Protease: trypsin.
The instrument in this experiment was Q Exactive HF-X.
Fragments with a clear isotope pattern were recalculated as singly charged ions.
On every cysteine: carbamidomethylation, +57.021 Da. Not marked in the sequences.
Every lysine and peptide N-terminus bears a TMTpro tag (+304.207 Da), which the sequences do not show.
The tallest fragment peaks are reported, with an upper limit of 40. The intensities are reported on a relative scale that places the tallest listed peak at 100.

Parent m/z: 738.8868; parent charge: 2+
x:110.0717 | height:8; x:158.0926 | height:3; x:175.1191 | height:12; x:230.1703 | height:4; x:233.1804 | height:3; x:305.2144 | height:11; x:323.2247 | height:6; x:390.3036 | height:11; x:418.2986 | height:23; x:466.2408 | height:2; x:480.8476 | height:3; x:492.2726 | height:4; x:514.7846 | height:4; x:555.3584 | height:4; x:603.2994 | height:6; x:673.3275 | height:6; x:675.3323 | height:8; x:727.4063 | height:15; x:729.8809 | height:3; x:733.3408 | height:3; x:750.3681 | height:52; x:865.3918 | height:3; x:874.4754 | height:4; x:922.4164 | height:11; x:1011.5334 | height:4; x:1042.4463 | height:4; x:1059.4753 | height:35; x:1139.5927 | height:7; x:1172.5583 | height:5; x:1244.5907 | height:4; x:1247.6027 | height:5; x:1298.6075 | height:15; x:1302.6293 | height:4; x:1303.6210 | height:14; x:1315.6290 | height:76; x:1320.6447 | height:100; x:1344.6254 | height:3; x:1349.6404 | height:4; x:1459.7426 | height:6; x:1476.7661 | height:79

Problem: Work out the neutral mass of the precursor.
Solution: The neutral mass is 1475.759 Da, from (m/z − 1.00728) × 2.

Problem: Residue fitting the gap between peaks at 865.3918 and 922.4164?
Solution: Gap of 57.0246 observed, consistent with residue mass 57.0215 for glycine (G).

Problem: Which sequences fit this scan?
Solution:
- IHGDFHQYR (near certain)

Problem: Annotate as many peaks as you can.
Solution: 175.12 = y1+, 466.24 = y3+, 603.30 = y4+, 750.37 = y5+, 865.39 = y6+, 922.42 = y7+, 1059.48 = y8+, 418.30 = b1+, 555.36 = b2+, 727.41 = b4+, 874.48 = b5+, 1011.53 = b6+, 1139.59 = b7+, 158.09 = y1-NH3+, 733.34 = y5-NH3+, 1042.45 = y8-NH3+, 390.30 = a1+, 729.88 = precursor-H2O++, 1476.77 = precursor+, 110.07 = immonium H, 305.21 = cleaved tag

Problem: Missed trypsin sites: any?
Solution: Zero.

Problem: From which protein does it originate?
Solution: Complement C5 (C5, A0A9F5J254), residues 1324 to 1332.